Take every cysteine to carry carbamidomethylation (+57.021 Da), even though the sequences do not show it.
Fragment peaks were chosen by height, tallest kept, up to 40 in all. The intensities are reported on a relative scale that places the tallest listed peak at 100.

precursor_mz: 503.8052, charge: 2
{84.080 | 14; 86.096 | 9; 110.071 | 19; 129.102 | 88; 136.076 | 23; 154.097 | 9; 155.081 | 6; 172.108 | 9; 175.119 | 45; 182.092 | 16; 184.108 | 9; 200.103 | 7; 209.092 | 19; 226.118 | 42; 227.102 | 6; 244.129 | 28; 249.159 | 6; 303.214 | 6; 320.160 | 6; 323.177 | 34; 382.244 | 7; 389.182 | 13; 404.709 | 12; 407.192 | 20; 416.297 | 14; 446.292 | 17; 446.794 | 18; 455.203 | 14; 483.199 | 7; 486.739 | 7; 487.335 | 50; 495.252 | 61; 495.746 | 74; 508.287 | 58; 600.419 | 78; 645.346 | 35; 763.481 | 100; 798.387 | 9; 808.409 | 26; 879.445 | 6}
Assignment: DKYLALKR
Match probability: 99%
Modifications: none; Theoretical neutral mass: 1005.5971 Da; Error: -1.3 ppm; Matched intensity: 48%; Backbone bonds with an ion: 7 of 7; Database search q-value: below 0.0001; Order taken from the database: none
Annotated peaks: {"y6": 763.481, "y5": 600.419, "y4": 487.335, "y1": 175.119, "b2-H2O": 226.118, "b2": 244.129, "imm Y": 136.076, "b3": 407.192, "y7 2+ 13C": 446.794, "y7 2+": 446.292, "y3": 416.297, "imm K-NH3": 84.080, "b3-H2O": 389.182, "imm L/I": 86.096, "y6 2+": 382.244, "b2-NH3": 227.102, "y2": 303.214}
Probable co-eluting peptide: QAYHGLYR (2+, m/z 504.26): b2 200.103, y4 508.287, y5 645.346, y6 808.409, y7 879.445

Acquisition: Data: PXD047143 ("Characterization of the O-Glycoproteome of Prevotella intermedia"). The origin of the sample is Prevotella intermedia ATCC 25611 = DSM 20706. Experimental condition: strain: ATCC 25611. The proteins were cleaved with trypsin. Data were collected on Orbitrap Fusion Lumos.